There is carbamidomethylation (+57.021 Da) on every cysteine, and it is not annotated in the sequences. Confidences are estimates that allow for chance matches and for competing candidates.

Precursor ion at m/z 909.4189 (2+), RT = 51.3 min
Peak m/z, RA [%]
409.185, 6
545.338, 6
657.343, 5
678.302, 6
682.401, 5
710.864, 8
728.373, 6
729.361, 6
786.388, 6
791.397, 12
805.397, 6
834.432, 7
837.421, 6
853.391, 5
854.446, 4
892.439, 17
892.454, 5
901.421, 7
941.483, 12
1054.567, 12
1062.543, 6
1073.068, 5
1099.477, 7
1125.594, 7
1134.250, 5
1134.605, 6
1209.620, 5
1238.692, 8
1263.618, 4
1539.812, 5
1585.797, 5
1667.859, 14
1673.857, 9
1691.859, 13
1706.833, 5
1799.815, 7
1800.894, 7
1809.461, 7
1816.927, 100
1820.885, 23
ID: SSFGDDFGLTITDSPMK
Reliability: highly likely
Alternative assignments: none
Modifications: none
Elemental formula: C79H120N18O29S
Monoisotopic mass: 1816.8189 Da
Mass error: +2.4 ppm
Cleavages seen: 5 of 16
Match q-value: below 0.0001
Protein match: Thiol peroxidase (tpx, A0A3M7LAJ6)
Protein positions: 111-127
Species: Chryseobacterium nematophagum
Peak annotations: 892.44 = y_8 | 791.40 = y_7 | 678.30 = y_6 | 1062.54 = y_10 | 1209.62 = y_11

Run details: The biological material was derived from Chryseobacterium nematophagum. Sample details: material: culture supernatant (secreted proteins); time: overnight culture; extract: TCA precipitation. Protein cleavage by trypsin. The instrument in this experiment was timsTOF HT.